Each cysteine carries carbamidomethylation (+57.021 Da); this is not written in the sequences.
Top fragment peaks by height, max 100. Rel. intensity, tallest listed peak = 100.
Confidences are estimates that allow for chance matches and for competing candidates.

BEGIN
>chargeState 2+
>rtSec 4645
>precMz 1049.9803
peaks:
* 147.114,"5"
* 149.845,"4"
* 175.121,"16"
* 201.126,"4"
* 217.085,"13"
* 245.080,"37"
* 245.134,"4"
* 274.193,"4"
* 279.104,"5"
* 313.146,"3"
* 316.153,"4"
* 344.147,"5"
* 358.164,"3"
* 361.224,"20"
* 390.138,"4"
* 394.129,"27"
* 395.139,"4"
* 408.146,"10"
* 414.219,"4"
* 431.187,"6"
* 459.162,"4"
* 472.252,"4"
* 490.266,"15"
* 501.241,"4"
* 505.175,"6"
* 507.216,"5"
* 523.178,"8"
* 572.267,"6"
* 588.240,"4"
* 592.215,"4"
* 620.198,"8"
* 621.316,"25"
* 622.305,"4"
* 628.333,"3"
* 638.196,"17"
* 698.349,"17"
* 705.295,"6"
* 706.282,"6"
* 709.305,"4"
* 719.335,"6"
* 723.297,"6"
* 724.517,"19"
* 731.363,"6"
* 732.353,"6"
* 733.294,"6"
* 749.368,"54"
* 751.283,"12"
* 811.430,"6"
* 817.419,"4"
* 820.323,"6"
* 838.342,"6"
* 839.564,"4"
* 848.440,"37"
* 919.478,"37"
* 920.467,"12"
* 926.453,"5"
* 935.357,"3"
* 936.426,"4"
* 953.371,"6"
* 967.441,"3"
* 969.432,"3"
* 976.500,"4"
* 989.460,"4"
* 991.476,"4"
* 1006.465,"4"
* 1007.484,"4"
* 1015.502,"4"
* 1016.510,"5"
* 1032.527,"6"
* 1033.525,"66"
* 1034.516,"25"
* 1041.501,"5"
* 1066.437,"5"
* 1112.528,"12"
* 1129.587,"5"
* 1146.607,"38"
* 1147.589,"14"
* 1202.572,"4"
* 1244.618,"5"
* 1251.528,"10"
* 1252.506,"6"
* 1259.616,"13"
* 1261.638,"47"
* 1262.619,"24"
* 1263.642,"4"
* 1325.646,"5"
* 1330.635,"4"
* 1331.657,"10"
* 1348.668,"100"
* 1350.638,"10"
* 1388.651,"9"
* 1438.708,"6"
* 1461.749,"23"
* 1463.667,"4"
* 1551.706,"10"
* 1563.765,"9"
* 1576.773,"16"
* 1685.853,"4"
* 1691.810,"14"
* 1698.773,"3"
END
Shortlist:
1. DEYDDLSDLNAVQMESVR	0.99
Chemical formula: C86H135N23O36S | Error: +14.3 ppm | Share of listed intensity explained: 64% | Bond coverage: 16 of 17 | Organism: Homo sapiens | Measured neutral mass: 2097.946 Da | Order not fixed by the main ion series: D1-E2
Matched peaks:
- y1, 175.121
- int. LS, 201.126
- a2, 217.085
- b2, 245.080
- y2, 274.193
- int. DLS, 316.153
- int. DDL, 344.147
- y3, 361.224
- b3-H2O, 390.138
- int. YDD, 394.129
- b3, 408.146
- y4-H2O, 472.252
- y4, 490.266
- int. YDDL, 507.216
- b4, 523.178
- b5-H2O, 620.198
- y5, 621.316
- b5, 638.196
- y6-H2O, 731.363
- y6-NH3, 732.353
- y6, 749.368
- b6, 751.283
- y7, 848.440
- y8, 919.478
- y9-H2O, 1015.502
- y9-H2O 13C, 1016.510
- y9, 1033.525
- b9, 1066.437
- y10-NH3, 1129.587
- y10, 1146.607
- y11-NH3, 1244.618
- b11, 1251.528
- y11, 1261.638
- y12-NH3, 1331.657
- y12, 1348.668
- y13, 1461.749
- y14, 1576.773
- y15, 1691.810

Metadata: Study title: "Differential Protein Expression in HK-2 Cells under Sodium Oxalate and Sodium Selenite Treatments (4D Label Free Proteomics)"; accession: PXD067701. The sample material stems from Homo sapiens. Recorded for this sample: strain: HK-2; material: cells; treatment: sodium oxalate. Proteins were digested with trypsin. Run on Q Exactive, fragmented with HCD.